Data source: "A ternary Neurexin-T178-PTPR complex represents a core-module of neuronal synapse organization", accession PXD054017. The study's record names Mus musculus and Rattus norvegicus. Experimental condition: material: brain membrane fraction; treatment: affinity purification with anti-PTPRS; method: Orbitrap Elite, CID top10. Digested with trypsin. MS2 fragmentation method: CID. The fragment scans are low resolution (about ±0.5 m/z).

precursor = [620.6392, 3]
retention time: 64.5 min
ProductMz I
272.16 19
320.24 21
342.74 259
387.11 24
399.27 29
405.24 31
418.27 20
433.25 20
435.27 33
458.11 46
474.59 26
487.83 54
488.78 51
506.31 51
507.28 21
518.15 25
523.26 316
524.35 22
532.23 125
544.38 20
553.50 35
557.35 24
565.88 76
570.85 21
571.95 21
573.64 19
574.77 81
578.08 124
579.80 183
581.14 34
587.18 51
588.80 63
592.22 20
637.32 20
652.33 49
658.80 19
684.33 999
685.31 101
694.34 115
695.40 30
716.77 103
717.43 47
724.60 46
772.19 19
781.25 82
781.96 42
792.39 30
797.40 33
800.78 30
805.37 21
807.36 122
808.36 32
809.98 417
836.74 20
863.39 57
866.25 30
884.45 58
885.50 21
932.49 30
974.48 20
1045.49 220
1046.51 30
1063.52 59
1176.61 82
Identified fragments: -
Ranking: unassigned
Observed mass: 1858.896 Da